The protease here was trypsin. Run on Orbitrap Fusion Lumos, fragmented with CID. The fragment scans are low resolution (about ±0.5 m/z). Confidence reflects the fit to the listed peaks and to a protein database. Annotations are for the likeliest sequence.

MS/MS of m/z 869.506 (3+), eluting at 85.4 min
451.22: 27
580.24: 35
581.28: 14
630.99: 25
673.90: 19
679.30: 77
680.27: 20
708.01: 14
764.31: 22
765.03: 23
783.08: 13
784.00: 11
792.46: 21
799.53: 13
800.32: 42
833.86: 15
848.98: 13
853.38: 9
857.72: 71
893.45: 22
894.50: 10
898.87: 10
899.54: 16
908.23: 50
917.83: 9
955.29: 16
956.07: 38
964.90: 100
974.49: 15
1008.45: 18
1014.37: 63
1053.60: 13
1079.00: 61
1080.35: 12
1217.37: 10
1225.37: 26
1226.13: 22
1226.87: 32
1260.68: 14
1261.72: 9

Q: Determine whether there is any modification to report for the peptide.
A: Affirmative: a TMTpro tag on the N-terminus, carbamidomethylation on C6 and a TMTpro tag on K17.

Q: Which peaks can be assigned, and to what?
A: [(451.22, "y1"), (580.24, "y2"), (679.30, "y3"), (792.46, "y4"), (893.45, "y5"), (1008.45, "y6"), (673.90, "y10++"), (1260.68, "b7"), (630.99, "b7++"), (708.01, "b9++"), (764.31, "b10++"), (800.32, "b11++"), (857.72, "b12++"), (908.23, "b13++"), (964.90, "b14++"), (1014.37, "b15++"), (1079.00, "b16++"), (898.87, "b13-H2O++"), (581.28, "y2 isotope"), (680.27, "y3 isotope"), (894.50, "y5 isotope"), (1261.72, "b7 isotope")]

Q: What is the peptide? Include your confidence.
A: [+304.2071]-RWLLLC[+57.0215]NPGLADTIVEK[+304.2071]
Probability: 99%
Not ruled out: -

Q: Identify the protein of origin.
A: Glycogen phosphorylase, brain form (PYGB, P11216), residues 491 to 507.